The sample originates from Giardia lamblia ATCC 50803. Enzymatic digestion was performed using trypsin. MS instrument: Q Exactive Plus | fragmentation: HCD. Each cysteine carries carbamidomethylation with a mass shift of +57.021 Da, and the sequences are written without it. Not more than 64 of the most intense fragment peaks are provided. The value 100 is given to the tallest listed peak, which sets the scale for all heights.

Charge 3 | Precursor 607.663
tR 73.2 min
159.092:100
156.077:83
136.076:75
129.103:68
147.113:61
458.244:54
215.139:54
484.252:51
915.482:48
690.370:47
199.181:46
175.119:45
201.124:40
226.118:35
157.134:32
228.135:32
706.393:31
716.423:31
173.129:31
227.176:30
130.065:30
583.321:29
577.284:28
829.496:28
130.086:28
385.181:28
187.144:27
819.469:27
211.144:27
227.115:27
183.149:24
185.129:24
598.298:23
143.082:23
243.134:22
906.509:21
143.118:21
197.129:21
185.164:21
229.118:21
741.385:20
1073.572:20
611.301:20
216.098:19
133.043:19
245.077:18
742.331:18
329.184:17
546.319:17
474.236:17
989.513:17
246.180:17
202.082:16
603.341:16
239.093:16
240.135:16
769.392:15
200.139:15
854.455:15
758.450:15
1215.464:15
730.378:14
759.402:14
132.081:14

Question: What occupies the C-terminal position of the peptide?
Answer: Lysine, symbol K.

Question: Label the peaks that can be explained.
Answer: [(129.103, "y1-H2O"), (130.086, "y1-NH3"), (143.118, "a2"), (147.113, "y1"), (246.180, "y2"), (329.184, "internal QIS"), (458.244, "y8++"), (577.284, "y5"), (690.370, "y6"), (706.393, "b7"), (819.469, "b8"), (854.455, "y16++"), (906.509, "b9"), (915.482, "y8")]

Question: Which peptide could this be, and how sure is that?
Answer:
1. LGHIDLGLSPQISDEVK: near certain

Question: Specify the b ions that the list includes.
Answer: b7, b8 and b9.

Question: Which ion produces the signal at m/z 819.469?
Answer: mz=819.469; ion=b8; description=the first 8 residues (LGHIDLGL), charge 1+